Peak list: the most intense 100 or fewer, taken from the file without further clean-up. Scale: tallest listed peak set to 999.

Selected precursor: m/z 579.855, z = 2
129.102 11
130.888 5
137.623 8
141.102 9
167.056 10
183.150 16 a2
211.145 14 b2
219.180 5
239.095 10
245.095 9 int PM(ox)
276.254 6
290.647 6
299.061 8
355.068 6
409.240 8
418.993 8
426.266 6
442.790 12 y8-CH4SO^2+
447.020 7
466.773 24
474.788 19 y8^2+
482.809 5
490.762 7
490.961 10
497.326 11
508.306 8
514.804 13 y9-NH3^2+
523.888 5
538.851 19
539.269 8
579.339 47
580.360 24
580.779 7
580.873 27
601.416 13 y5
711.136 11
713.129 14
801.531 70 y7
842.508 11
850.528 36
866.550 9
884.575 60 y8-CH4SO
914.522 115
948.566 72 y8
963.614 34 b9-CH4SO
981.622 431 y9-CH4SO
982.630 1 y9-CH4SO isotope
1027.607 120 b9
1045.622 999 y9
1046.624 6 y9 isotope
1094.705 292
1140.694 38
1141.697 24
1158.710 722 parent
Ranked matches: {"IPM(ox)SIRKGKL": 0.99}
PTMs: oxidation on M3; Theoretical neutral mass: 1157.6954 Da; Share of listed intensity explained: 75%; Measured neutral mass: 1157.695 Da; Residues whose order the peaks leave open: S4-I5, R6-K9

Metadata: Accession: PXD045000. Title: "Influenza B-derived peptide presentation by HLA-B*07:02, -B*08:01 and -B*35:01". The biological source of the sample is Homo sapiens. Experimental condition: strain: C1R.B*07:02; material: B-lymphoblastoid cells; genotype: transfected with HLA-B*07:02; treatment: uninfected; extract: HLA class I peptides immunopurified with W6/32 antibody; fraction: pool 5. No protease step here; the peptides were measured undigested. The instrument was Q Exactive.